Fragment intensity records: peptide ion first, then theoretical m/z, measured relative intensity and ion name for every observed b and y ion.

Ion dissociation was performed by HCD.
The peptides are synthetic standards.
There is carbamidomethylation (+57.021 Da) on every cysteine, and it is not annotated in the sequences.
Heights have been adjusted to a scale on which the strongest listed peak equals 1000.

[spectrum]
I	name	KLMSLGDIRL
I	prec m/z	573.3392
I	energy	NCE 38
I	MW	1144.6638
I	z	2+
M/Z,rel. int.,label
132.102,20,y1
242.186,70,b2
288.203,340,y2
373.227,50,b3
401.287,1000,y3
460.259,50,b4
516.314,20,y4
573.343,190,b5
686.420,100,y6
745.391,40,b7
773.452,350,y7
904.492,760,y8
1017.576,350,y9

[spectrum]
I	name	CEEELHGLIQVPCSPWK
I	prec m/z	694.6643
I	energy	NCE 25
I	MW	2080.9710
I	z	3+
M/Z,rel. int.,label
147.113,40,y1
290.081,80,b2
333.192,10,y2
387.684,310,y6^2
428.169,80,b7^2
430.245,60,y3
437.218,40,y7^2
484.711,150,b8^2
517.277,20,y4
541.253,140,b9^2
605.282,510,b10^2
654.816,150,b11^2
677.308,50,y5
711.372,20,y12^2
774.360,1000,y6
798.309,20,b6
832.435,10,y14^2
855.330,20,b7
873.429,150,y7
896.956,130,y15^2
968.414,150,b8
1001.487,180,y8
1081.498,150,b9
1209.557,110,b10
1308.625,90,b11

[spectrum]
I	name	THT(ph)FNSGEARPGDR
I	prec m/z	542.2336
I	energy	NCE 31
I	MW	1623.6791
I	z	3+
M/Z,rel. int.,label
175.119,300,y1
222.614,20,y4^2
239.114,1000,b2
300.664,20,y5^2
336.183,430,y6^2
420.128,50,b3
429.215,50,y8^2
444.220,200,y4
472.731,100,y9^2
529.752,250,y10^2
603.286,930,y11^2
693.794,60,y12^2
954.335,20,b8

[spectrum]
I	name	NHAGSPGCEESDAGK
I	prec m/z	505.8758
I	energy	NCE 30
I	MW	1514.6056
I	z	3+
M/Z,rel. int.,label
147.113,90,y1
204.134,300,y2
252.109,240,b2
275.171,380,y3
282.630,100,b6^2
311.141,210,b7^2
380.168,60,b4
390.198,80,y4
448.177,70,y8^2
467.200,1000,b5
477.230,530,y5
525.214,190,y10^2
606.273,640,y6
621.274,630,b7
735.316,830,y7
781.305,80,b8
895.346,250,y8
952.368,80,y9

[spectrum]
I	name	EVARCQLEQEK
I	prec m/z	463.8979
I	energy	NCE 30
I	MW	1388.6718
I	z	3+
M/Z,rel. int.,label
147.113,140,y1
229.118,40,b2
276.155,130,y2
323.674,20,y5^2
404.214,130,y3
467.719,10,y7^2
533.257,530,y4
545.769,320,y8^2
581.288,1000,y9^2
630.822,90,y10^2
646.341,340,y5
744.346,20,b6
774.399,20,y6
934.430,40,y7

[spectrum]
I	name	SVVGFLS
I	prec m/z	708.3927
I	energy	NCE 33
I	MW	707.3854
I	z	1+
M/Z,rel. int.,label
187.108,1000,b2
219.134,602,y2
286.176,337,b3
343.198,786,b4
490.266,265,b5
522.292,92,y5

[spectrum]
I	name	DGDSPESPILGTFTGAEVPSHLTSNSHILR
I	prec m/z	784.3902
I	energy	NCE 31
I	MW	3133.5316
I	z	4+
M/Z,rel. int.,label
173.056,140,b2
175.119,100,y1
288.083,280,b3
288.203,40,y2
313.193,110,y5^2
370.214,80,y6^2
375.115,190,b4
454.581,30,y12^3
538.346,30,y4
589.325,100,y10^2
601.210,30,b6
606.987,40,y17^3
632.841,40,y11^2
681.368,1000,y12^2
688.242,100,b7
730.902,340,y13^2
739.421,40,y6
795.423,160,y14^2
816.440,40,y23^3
826.453,150,y7
830.942,180,y15^2
859.453,740,y16^2
898.379,170,b9
909.977,610,y17^2
920.815,80,y26^3
927.501,450,y8
983.511,220,y18^2
1011.463,100,b10
1034.035,40,y19^2
1040.585,190,y9
1062.545,270,y20^2
1068.484,30,b11
1119.087,160,y21^2
1169.532,40,b12
1177.644,80,y10
1224.156,50,y23^2
1264.676,30,y11
1361.728,600,y12
1460.797,40,y13

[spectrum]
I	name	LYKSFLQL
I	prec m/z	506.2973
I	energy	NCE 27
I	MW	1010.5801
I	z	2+
M/Z,rel. int.,label
132.102,699,y1
260.160,301,y2
277.155,301,b2
320.179,27,b5^2
373.245,41,y3
376.721,178,b6^2
405.250,55,b3
440.750,205,b7^2
492.282,55,b4
607.345,27,y5
639.350,466,b5
735.440,1000,y6
752.434,822,b6
880.493,356,b7
898.503,575,y7